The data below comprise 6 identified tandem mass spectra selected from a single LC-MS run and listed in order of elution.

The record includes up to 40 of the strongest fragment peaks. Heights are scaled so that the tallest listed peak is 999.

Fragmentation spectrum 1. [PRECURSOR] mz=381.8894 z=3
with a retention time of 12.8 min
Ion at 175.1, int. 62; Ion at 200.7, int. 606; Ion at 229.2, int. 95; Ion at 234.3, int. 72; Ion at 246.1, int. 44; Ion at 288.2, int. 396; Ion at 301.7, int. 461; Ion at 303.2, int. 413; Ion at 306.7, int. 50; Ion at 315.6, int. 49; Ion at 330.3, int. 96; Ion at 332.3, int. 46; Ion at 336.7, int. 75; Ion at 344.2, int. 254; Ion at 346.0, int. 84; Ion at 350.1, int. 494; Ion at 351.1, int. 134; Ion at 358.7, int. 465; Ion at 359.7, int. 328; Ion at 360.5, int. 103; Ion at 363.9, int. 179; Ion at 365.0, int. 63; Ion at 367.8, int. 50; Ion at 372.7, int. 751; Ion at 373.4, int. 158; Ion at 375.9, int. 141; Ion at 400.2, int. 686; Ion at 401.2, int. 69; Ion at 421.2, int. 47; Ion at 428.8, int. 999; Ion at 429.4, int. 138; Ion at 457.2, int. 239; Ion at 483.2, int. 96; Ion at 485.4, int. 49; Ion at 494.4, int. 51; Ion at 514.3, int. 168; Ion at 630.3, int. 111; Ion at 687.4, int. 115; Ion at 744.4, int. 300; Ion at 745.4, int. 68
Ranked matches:
1) [TMT6plex]-GIVGMPGQR (0.98)
Interpreted peaks:
y7++: 372.7
b2: 400.2
y2: 303.2
y7: 744.4
b5++: 344.2
y4: 457.2
precursor-H2O+++: 375.9
y8++: 429.4
b5: 687.4
y4++: 229.2
b2 isotope: 401.2
y7 isotope: 745.4
y1: 175.1
b8++: 485.4
b7++: 421.2

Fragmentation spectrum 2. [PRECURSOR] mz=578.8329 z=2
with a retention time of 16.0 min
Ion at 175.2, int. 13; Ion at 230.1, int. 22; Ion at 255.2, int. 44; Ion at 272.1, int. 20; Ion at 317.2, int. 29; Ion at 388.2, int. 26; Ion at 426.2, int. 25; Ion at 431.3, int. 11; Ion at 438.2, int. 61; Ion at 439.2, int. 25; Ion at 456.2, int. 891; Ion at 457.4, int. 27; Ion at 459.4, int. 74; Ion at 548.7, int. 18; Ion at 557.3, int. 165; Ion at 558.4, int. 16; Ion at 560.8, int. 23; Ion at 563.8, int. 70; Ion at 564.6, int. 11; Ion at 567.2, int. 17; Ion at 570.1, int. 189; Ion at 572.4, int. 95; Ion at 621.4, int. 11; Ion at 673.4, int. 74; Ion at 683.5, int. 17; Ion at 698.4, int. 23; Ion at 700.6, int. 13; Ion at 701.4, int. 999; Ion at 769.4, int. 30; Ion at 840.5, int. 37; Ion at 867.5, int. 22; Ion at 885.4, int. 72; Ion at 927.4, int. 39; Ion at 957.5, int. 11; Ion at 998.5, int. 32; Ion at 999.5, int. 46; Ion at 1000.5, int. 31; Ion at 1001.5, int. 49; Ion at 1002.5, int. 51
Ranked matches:
1) [TMT6plex]-SAALEPSPR (0.99)
Interpreted peaks:
b5: 701.4
y4: 456.2
precursor-H2O++: 570.1
b4: 572.4
a5: 673.4
b3: 459.4
b7: 885.4
y4-H2O: 438.2
y2-NH3: 255.2
y8: 840.5
y7: 769.4
b1: 317.2
y4 isotope: 457.4
b2: 388.2
y6: 698.4
b7-H2O: 867.5
y2: 272.1

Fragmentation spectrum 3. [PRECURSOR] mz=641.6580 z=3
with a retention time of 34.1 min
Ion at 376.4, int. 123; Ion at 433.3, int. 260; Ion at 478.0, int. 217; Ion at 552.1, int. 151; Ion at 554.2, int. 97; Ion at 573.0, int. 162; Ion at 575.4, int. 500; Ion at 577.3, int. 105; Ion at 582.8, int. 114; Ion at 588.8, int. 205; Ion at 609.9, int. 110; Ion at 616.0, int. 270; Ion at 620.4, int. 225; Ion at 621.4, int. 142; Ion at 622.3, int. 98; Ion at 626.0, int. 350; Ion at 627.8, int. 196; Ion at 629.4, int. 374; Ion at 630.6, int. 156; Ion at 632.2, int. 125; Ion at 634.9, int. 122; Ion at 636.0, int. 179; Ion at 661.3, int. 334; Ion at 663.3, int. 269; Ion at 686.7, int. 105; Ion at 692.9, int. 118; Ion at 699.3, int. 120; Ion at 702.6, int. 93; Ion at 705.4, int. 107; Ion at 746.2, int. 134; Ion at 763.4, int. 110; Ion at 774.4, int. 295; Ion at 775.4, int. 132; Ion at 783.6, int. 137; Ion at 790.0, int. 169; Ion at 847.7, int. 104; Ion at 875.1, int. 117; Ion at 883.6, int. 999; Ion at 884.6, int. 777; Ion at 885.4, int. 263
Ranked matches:
1) [TMT6plex]-DRQYC[Nethylmaleimide]ELC[Nethylmaleimide]GK[TMT6plex] (0.99)
Interpreted peaks:
b6++: 575.4
b3: 629.4
y3: 661.3
y4 or b9++: 774.4
y2: 433.3
y9++: 790.0
b3 isotope: 630.6
b8++: 746.2
y1: 376.4

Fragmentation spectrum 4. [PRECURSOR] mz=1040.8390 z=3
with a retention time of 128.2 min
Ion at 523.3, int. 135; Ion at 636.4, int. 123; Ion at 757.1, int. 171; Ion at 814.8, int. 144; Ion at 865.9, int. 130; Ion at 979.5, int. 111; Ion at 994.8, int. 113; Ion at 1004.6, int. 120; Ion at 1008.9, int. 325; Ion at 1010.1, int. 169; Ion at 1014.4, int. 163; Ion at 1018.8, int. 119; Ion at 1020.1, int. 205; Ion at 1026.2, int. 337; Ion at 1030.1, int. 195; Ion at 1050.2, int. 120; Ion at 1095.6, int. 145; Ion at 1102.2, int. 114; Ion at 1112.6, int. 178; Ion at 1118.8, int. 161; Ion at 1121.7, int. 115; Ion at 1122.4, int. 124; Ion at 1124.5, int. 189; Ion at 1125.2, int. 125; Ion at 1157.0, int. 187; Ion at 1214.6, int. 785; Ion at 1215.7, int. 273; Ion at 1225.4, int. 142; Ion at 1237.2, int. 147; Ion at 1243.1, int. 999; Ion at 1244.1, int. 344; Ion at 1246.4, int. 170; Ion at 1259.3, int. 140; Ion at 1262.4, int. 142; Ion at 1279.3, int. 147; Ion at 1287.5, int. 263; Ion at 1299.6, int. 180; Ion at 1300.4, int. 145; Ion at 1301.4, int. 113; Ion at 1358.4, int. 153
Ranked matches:
1) [Acetyl]-AAPAAVLGPSALGQSGPGSMAPWC[Nethylmaleimide]SVSSGPSR (0.90)
Interpreted peaks:
y25++: 1243.1
y24++: 1214.6
y11: 1287.5
y26++: 1299.6
b14: 1246.4
y12: 1358.4
b6: 523.3
y16++: 865.9
y22++: 1122.4
b7: 636.4
y9: 1004.6
b23-H2O++: 1050.2

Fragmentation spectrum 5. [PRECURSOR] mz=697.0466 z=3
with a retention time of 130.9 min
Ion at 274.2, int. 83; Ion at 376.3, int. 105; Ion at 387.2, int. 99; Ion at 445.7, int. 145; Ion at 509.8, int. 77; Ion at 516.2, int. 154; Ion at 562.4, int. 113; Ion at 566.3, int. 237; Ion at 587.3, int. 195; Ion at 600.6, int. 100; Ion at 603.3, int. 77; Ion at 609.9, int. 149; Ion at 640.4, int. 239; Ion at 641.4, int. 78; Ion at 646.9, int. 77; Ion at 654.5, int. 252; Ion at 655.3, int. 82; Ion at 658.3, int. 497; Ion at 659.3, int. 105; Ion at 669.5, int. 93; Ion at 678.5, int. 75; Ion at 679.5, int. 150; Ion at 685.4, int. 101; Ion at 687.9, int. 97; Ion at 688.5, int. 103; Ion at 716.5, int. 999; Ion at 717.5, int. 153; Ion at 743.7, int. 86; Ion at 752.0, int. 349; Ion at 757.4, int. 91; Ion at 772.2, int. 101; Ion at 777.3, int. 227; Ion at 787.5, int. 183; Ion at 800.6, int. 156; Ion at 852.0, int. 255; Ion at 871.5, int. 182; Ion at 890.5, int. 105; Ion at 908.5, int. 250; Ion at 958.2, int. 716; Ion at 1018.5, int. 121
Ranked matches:
1) [TMT6plex]-MDDSVLQLSNVAAELVR (0.99)
Interpreted peaks:
b11++: 716.5
b16++: 958.2
y6: 658.3
b12++: 752.0
b14++: 852.0
b15++: 908.5
y6-H2O: 640.4
b8++: 566.3
b5: 777.3
y5: 587.3
b13++: 787.5
y8: 871.5
y4: 516.2
b9++: 609.9
b7: 1018.5
y6 isotope: 659.3
b6: 890.5
y11++ or b9-H2O++: 600.6
y3: 387.2
y7: 757.4
y2: 274.2
b7++: 509.8

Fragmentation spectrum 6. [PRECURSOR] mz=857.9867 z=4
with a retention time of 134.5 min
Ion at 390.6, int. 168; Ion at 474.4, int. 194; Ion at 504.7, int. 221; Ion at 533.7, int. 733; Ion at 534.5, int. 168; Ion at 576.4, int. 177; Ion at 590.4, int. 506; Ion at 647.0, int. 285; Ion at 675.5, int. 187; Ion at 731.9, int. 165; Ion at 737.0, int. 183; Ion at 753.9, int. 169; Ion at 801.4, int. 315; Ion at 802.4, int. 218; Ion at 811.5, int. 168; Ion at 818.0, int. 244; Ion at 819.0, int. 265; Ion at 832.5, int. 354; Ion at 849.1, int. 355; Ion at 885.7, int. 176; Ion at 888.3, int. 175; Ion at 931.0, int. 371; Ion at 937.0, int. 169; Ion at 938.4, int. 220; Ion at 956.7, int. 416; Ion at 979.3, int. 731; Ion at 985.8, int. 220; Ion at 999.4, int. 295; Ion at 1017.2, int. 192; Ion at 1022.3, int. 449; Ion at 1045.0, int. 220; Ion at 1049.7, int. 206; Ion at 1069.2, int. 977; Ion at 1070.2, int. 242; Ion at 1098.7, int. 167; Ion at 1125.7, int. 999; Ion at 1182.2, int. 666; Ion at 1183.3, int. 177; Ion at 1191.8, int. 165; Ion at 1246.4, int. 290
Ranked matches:
1) [TMT6plex]-EAATQAHQILGSTIDK[TMT6plex]ATGVLLYDLVSR (0.90)
Interpreted peaks:
y19++: 1125.7
y18++: 1069.2
b8++: 533.7
y20++: 1182.2
b9++: 590.4
y13++: 832.5
b6: 801.4
y21++: 1246.4
b10++: 647.0
b7: 938.4
y4: 474.4
b11++: 675.5

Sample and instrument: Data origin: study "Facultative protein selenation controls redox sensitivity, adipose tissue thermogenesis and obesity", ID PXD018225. Species: Mus musculus. Digestion protease: trypsin. Acquisition details: instrument LTQ Orbitrap Velos, fragmentation CID. Low-resolution MS/MS; allow 0.5 m/z on fragment masses.